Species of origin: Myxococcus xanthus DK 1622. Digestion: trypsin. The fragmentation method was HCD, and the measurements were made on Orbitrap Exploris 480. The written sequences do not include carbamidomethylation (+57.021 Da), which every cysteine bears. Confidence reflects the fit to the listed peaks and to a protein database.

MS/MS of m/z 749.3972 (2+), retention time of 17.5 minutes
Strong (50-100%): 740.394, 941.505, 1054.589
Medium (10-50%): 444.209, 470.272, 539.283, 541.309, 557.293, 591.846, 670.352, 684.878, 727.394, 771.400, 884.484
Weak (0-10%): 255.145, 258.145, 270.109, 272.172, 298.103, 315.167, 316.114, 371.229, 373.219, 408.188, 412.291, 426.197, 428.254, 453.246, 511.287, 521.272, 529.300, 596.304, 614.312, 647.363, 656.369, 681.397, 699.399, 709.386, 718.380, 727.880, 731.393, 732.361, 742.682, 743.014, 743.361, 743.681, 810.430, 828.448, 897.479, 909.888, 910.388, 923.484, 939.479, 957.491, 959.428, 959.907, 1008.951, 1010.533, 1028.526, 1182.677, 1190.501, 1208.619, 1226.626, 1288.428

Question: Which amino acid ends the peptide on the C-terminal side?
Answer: Arginine, symbol R.

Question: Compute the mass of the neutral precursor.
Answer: The expression (m/z − 1.00728) × 2 evaluates to 1496.780 Da.

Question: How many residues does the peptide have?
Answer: It has 14 residues.

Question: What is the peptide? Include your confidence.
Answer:
1. EGEKLGLTEAPTPR (prob. 99%)

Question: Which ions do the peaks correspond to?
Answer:
y2-NH3: 255.15
internal EK: 258.15
y2: 272.17
b3-H2O: 298.10
internal GEK: 315.17
b3: 316.11
internal EKL: 371.23
y3: 373.22
internal KLGL: 412.29
b4-H2O: 426.20
internal GEKL: 428.25
b4: 444.21
y4-NH3: 453.25
y4: 470.27
a5: 529.30
b5-H2O: 539.28
y5: 541.31
b5: 557.29
y11++: 591.85
b6-H2O: 596.30
b6: 614.31
y12-H2O++: 647.36
y12++: 656.37
y6: 670.35
y13++: 684.88
a7: 699.40
b7-H2O: 709.39
b7: 727.39
precursor-H2O++: 740.39
y7: 771.40
b8-H2O: 810.43
b8: 828.45
y8: 884.48
b9-H2O: 939.48
y9: 941.51
b9: 957.49
b10: 1028.53
y10: 1054.59
y11: 1182.68
b12-H2O: 1208.62
b12: 1226.63

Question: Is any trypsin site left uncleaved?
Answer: Yes, 1; the enzyme did not cut after K4.

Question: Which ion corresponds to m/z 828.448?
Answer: Peak m/z 828.448 -> b8: the first 8 residues (EGEKLGLT), charge 1+.